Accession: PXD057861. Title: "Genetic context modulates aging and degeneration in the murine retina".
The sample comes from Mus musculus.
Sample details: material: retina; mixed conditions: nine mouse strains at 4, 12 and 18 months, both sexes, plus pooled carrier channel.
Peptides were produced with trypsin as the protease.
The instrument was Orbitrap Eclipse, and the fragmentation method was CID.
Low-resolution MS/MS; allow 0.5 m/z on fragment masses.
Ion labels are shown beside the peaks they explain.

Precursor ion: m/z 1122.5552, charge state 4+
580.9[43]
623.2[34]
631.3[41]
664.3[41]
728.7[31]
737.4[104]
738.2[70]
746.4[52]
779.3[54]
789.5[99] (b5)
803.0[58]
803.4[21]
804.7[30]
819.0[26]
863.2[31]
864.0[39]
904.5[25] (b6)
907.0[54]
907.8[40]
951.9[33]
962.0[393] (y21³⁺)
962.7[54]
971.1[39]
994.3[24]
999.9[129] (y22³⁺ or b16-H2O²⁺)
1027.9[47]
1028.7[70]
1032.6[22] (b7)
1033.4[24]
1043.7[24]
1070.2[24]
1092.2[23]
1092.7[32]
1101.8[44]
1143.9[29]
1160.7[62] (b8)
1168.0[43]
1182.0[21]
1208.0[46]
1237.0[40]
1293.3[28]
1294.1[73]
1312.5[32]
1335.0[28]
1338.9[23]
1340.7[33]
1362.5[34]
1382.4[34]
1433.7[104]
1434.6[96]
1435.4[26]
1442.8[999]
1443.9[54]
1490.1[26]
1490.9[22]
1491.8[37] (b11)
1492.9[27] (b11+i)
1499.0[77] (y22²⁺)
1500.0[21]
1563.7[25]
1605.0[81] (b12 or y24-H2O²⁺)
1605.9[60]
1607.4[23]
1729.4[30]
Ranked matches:
1. [+304.2071]-QADVADQQTTELPAEN[+0.9840]GETENQSPASEEEK[+304.2071]EAK[+304.2071], uncertain, 55%
2. [+304.2071]-QADVADQQTTELPAENGETEN[+0.9840]QSPASEEEK[+304.2071]EAK[+304.2071], outside chance, 25%
Neutral mass: 4486.192 Da